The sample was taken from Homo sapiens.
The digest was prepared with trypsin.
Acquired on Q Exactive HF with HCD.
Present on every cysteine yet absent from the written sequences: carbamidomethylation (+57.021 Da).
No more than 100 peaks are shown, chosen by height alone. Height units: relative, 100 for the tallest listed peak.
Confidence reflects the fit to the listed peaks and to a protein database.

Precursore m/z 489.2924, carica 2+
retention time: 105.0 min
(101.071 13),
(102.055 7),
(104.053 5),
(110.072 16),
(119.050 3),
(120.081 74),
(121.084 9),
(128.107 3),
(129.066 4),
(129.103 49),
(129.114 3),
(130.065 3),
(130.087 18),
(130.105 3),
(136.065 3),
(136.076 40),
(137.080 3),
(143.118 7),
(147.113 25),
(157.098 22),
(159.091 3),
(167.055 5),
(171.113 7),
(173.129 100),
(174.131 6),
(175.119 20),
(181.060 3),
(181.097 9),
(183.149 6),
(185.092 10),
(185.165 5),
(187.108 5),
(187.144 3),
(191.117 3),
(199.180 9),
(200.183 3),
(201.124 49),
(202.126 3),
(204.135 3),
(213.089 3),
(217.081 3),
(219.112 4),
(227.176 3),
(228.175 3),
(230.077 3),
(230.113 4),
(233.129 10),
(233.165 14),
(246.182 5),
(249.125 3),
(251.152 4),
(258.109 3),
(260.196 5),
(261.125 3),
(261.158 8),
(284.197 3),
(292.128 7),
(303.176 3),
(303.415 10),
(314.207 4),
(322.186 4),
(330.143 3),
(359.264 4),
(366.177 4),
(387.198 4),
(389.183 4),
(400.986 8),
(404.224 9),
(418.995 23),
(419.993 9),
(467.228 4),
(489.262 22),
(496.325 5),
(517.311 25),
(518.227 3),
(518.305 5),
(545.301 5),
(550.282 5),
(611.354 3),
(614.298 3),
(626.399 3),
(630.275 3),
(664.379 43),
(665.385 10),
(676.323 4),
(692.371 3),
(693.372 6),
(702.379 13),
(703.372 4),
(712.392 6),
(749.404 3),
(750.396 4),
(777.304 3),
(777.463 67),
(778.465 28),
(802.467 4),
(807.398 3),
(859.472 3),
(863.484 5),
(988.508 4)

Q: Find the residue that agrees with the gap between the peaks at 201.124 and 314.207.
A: The two peaks differ by 113.083; this matches leucine or isoleucine (L/I), residue mass 113.084.

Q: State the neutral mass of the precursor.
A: Multiplying (m/z − 1.00728) by 2 gives a neutral mass of 976.570 Da.

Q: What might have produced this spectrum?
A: TVLFLTQR
Match confidence: very strong

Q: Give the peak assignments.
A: 101.071 -> imm(Q); 120.081 -> imm(F); 121.084 -> imm(F) isotope; 129.114 -> imm(R); 173.129 -> a2; 174.131 -> a2 isotope; 175.119 -> y1; 201.124 -> b2; 202.126 -> b2 isotope; 230.113 -> internal TQ; 233.165 -> internal LF-CO; 261.158 -> internal LF; 303.176 -> y2; 314.207 -> b3; 387.198 -> y3-NH3; 404.224 -> y3; 517.311 -> y4; 664.379 -> y5; 665.385 -> y5 isotope; 777.463 -> y6; 778.465 -> y6 isotope
Likely interfering peptide: SPYQEFTDHLVK/3 at m/z 488.58, with 147.113 -> y1; 185.092 -> b2; 246.182 -> y2; 359.264 -> y3; 496.325 -> y4; 611.354 -> y5; 859.472 -> y7; 988.508 -> y8